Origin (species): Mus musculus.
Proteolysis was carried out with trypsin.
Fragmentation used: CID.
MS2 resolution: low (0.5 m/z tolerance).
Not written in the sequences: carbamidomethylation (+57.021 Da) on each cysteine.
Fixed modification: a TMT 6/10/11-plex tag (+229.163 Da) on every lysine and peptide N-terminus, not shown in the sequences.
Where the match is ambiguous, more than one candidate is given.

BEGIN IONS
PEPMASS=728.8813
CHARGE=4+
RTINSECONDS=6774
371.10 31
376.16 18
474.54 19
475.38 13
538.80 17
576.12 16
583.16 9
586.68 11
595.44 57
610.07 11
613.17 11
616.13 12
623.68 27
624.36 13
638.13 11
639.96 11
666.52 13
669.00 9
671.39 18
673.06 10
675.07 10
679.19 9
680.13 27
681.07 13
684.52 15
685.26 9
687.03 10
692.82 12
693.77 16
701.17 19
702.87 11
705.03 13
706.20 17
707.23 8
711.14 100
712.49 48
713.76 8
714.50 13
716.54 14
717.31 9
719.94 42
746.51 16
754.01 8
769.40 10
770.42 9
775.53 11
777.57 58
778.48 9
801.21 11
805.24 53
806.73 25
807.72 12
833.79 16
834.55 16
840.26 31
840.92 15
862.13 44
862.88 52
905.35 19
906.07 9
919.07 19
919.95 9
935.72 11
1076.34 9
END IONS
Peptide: NTEINFQLGIEFDEVTADDRK
How sure: highly likely
Modifications: only the fixed ones
Elemental formula: C122[13C]8H204N30[15N]2O43
Bonds covered: 4 of 20
Protein: Fatty acid-binding protein, heart (Fabp3, P11404)
Position in protein: 60-80
Species: Mus musculus
Neutral mass: 2911.496 Da
Fragment annotation:
y1	376.16
b8^2	595.44
y11^2	777.57
y13^2	862.88
y14^2	919.07
b17^2 or b7	1076.34